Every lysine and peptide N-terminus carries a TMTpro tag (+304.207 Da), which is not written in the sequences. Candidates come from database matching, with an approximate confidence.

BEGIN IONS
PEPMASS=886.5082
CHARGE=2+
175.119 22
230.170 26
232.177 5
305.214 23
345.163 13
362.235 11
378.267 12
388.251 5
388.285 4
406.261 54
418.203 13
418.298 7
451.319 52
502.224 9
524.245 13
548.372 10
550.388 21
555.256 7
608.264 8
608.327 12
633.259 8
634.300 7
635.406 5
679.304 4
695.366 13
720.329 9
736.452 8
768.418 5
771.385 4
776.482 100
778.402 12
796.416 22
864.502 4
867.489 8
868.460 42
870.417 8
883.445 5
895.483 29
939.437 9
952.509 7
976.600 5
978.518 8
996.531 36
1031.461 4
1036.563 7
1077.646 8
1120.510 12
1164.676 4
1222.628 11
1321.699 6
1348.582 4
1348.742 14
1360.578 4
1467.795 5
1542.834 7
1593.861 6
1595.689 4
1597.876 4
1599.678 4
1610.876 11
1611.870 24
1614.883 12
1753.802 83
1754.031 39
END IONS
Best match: TW[Oxidation]STVTPEVK (0.90)
Modifications: oxidation on W2
Theoretical neutral mass: 1771.0013 Da
Share of listed intensity explained: 46%
Bond coverage: 8 of 9
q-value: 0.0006
Organism: Mus musculus
Fragment ions:
| m/z | ion |
|---|---|
| 776.482 | y4 |
| 406.261 | b1 |
| 451.319 | y1 |
| 996.531 | b6 |
| 895.483 | b5 |
| 305.214 | tag ion |
| 796.416 | b4 |
| 550.388 | y2 |
| 1348.742 | y9-H2O |
| 695.366 | b3 |
| 378.267 | a1 |
| 778.402 | b4-H2O |
| 1222.628 | b8 |
| 978.518 | b6-H2O |
| 1077.646 | y7 |
| 867.489 | a5 |
| 1321.699 | b9 |
| 976.600 | y6 |
| 768.418 | a4 |
| 1164.676 | y8 |

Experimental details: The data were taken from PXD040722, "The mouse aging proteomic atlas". The sample analysed here came from Mus musculus. Experimental condition: strain: C57BL/6J; genotype: wild type; mixed in run: ages 6, 15, 24 and 30 months. Enzyme used for proteolysis: trypsin. The measurements were made on Orbitrap Fusion Lumos.